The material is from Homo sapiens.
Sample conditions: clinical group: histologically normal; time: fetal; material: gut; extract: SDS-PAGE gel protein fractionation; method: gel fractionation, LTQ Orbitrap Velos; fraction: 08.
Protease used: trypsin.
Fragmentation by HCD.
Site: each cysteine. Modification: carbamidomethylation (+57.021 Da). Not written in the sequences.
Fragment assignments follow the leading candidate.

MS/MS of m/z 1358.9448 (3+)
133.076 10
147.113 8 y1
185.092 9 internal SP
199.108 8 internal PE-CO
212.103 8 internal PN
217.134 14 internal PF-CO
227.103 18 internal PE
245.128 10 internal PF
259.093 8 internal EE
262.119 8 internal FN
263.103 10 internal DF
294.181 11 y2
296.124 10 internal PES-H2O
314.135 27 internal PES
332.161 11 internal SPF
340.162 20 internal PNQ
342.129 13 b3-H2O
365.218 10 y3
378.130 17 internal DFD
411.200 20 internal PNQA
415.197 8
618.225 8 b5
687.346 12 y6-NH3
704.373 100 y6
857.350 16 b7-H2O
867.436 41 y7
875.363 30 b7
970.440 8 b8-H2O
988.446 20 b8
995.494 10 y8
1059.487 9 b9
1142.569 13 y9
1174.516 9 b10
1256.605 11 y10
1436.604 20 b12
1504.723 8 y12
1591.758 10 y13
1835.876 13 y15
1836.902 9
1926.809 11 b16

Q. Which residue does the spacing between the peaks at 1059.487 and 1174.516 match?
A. Gap: 115.029 | Match: aspartate (D) | Residue mass: 115.027

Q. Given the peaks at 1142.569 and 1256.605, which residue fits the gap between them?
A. For a gap of 114.036, the match is asparagine (N), with residue mass 114.043.

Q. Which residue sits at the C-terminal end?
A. K = lysine.

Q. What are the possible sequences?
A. ETEEEKEIADFDIFDDPESPFSTFNFQYPNQAFK
Est. probability: 99%

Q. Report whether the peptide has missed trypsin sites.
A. The missed-cleavage count is 1, with no cut after K6.

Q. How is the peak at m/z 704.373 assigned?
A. mz=704.373; ion=y6; description=the last 6 residues (PNQAFK), charge 1+

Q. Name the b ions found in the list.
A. b5, b7, b8, b9, b10, b12 and b16.

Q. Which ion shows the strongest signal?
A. It is y6 at m/z 704.373: the last 6 residues (PNQAFK), charge 1+.